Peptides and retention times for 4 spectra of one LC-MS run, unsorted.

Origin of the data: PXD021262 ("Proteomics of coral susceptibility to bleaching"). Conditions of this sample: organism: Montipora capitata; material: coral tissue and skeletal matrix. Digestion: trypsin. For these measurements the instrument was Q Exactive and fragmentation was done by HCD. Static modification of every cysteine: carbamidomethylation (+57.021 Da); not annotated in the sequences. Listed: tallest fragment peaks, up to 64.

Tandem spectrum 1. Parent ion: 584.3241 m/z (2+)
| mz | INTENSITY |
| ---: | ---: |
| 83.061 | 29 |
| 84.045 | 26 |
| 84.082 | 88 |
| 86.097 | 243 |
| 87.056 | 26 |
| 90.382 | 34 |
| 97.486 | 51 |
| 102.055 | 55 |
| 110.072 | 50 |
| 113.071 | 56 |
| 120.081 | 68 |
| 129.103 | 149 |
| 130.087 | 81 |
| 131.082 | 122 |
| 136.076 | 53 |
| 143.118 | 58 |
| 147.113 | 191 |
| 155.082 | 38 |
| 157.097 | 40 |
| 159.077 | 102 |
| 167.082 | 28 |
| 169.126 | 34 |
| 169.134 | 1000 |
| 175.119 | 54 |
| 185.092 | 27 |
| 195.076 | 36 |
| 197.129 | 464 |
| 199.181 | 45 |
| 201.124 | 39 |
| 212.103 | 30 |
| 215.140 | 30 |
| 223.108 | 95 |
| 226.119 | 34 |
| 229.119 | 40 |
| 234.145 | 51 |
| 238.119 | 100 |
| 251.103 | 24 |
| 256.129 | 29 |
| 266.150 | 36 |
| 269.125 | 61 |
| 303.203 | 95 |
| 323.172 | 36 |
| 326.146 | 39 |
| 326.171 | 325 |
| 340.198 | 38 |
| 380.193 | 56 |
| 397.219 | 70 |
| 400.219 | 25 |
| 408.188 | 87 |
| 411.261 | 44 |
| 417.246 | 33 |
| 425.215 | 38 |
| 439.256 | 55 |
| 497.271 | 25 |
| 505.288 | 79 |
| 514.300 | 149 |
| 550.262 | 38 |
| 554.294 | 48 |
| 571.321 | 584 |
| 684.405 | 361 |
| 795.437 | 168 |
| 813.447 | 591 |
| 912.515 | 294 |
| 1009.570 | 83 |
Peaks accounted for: 147.113 y1; 303.203 y3; 417.246 y4; 514.300 y5; 571.321 y6; 684.405 y7; 813.447 y8; 912.515 y9; 1009.570 y10; 505.288 y10++; 159.077 b2; 256.129 b3; 129.103 y1-H2O; 130.087 y1-NH3; 400.219 y4-NH3; 497.271 y5-NH3; 554.294 y6-NH3; 795.437 y8-H2O; 238.119 b3-H2O; 131.082 a2; 155.082 int. GP; 157.097 int. GV; 167.082 int. SP-H2O; 169.134 int. PV-CO; 185.092 int. SP; 197.129 int. PV; 201.124 int. VE-CO; 212.103 int. PN; 229.119 int. VE; 269.125 int. GPN; 326.146 int. GPNG; 326.171 int. PVE; 439.256 int. PVEL; 84.045 imm(E-H2O); 84.082 imm(K-NH3); 86.097 imm(L/I); 87.056 imm(N); 102.055 imm(E)
Candidate sequences:
* ASPVELGPNGVK [confident]
Elution time: 53.9 minutes

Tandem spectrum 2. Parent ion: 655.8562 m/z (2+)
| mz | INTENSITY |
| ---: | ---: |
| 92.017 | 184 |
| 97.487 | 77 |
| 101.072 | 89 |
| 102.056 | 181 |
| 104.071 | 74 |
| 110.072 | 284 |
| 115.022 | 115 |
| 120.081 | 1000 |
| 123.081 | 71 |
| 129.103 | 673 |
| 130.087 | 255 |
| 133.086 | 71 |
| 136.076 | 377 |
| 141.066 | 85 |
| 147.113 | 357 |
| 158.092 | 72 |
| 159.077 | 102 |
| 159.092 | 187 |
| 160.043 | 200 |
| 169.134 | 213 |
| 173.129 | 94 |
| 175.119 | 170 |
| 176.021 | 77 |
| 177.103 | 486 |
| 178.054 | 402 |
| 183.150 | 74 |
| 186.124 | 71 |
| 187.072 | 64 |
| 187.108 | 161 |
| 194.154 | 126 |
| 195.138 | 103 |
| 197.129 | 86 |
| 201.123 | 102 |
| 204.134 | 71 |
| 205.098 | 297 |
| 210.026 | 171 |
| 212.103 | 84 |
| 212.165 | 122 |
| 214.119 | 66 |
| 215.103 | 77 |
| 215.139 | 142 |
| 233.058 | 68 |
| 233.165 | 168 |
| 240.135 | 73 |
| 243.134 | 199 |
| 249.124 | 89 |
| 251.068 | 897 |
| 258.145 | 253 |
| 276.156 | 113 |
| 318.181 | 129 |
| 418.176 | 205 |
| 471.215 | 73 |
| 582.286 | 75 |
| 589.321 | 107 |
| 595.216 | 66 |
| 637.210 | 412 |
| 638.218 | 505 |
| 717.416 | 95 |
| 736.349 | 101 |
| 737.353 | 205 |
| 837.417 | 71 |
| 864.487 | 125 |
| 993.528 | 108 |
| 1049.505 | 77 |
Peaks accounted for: 147.113 y1; 276.156 y2; 589.321 y5; 717.416 y6; 864.487 y7; 993.528 y8; 205.098 b2; 318.181 b3; 837.417 b7; 129.103 y1-H2O; 130.087 y1-NH3; 258.145 y2-H2O; 177.103 a2; 102.056 imm(E); 120.081 imm(F)
Candidate sequences:
* GFLEFKDVVEK [confident]
Elution time: 87.6 minutes

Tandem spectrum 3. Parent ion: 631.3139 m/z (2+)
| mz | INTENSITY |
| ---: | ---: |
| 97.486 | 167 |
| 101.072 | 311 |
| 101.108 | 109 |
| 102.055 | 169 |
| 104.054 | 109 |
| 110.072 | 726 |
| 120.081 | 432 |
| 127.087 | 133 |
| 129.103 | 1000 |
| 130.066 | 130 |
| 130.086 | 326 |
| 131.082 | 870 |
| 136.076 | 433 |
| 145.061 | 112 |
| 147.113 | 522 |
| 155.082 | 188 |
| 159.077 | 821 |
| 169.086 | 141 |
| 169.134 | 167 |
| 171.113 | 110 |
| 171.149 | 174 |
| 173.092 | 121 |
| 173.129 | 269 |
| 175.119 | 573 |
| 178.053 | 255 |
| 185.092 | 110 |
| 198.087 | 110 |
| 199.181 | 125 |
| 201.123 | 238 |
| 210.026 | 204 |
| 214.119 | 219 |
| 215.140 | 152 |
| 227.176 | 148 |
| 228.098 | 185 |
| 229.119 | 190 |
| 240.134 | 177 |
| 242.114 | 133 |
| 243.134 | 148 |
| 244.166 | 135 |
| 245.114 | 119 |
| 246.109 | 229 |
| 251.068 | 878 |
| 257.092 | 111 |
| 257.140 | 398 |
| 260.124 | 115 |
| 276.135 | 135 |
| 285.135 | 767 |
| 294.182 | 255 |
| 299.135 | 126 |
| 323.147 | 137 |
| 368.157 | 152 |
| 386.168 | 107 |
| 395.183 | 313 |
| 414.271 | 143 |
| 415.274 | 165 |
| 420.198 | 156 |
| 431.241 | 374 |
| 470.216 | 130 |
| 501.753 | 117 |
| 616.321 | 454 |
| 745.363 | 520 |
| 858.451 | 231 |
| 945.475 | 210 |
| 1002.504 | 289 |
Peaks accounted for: 147.113 y1; 294.182 y2; 431.241 y3; 616.321 y5; 745.363 y6; 858.451 y7; 945.475 y8; 1002.504 y9; 501.753 y9++; 159.077 b2; 260.124 b3; 129.103 y1-H2O; 130.086 y1-NH3; 242.114 b3-H2O; 299.135 b4-H2O; 386.168 b5-H2O; 131.082 a2; 228.098 int. TGS-H2O; 246.109 int. TGS; 323.147 int. GQH; 470.216 int. GQHF; 101.072 imm(Q); 101.108 imm(K); 102.055 imm(E); 110.072 imm(H); 120.081 imm(F)
Candidate sequences:
* SATGSLEGQHFK [confident]
Elution time: 44.8 minutes

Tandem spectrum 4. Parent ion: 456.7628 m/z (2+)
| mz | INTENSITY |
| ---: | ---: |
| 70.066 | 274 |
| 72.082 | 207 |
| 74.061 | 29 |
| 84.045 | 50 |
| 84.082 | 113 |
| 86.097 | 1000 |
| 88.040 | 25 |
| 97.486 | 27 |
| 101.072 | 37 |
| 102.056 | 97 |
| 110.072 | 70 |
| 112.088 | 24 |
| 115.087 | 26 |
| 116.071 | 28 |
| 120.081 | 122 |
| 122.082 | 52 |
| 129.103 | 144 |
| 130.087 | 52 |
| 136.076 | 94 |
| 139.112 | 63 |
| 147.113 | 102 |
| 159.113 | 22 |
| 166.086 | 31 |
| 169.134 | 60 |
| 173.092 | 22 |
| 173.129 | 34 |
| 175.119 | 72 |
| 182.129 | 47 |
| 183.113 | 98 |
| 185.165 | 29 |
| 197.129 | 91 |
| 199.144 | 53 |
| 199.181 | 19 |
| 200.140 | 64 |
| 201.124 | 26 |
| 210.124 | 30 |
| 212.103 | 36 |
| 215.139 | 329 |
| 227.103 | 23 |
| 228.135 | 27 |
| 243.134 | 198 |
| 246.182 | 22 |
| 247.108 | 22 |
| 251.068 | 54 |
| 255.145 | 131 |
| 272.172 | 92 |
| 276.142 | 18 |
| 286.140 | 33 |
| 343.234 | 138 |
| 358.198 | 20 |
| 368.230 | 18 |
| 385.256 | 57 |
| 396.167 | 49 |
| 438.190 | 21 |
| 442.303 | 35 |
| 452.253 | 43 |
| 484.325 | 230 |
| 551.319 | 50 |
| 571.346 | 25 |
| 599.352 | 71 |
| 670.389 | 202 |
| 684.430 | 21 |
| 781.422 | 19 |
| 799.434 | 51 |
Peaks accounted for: 175.119 y1; 272.172 y2; 385.256 y3; 484.325 y4; 599.352 y5; 670.389 y6; 799.434 y7; 243.134 b2; 255.145 y2-NH3; 368.230 y3-NH3; 781.422 y7-H2O; 215.139 a2; 286.140 int. ADV; 70.066 imm(P); 72.082 imm(V); 84.045 imm(E-H2O); 86.097 imm(L/I); 88.040 imm(D); 102.056 imm(E); 112.088 imm(R-NH3)
Candidate sequences:
* LEADVLPR [confident]
Elution time: 57.4 minutes